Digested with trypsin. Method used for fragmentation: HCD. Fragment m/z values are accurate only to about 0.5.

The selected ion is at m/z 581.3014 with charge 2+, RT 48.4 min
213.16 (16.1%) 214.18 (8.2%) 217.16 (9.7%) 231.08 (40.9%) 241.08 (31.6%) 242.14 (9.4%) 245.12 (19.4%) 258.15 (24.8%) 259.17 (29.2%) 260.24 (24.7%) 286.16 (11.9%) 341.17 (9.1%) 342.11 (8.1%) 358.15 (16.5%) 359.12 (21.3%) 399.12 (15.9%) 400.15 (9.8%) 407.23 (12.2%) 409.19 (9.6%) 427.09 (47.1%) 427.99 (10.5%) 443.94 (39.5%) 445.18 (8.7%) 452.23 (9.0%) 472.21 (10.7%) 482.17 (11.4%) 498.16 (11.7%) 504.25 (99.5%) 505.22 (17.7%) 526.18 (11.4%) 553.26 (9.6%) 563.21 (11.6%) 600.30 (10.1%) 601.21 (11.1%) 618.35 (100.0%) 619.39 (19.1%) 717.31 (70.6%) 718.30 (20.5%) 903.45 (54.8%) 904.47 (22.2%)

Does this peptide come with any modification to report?
No.

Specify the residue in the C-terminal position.
It is lysine (K).

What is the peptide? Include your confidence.
1. EEWVNPFLK	0.99

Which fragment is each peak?
y5 at 618.35; y4 at 504.25; y6 at 717.31; y7 at 903.45; b3-H2O at 427.09; a2 at 231.08; b2-H2O at 241.08; b2 at 259.17; y7 iso1 at 904.47; y6 iso1 at 718.30; y5 iso1 at 619.39; y4 iso1 at 505.22; y3 at 407.23; b4-H2O at 526.18; b3-H2O iso1 at 427.99; y7++ at 452.23; b3 at 445.18

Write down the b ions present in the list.
b2 and b3.

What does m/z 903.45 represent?
The ion y7 gives the peak at m/z 903.45; it corresponds to the last 7 residues (WVNPFLK), charge 1+.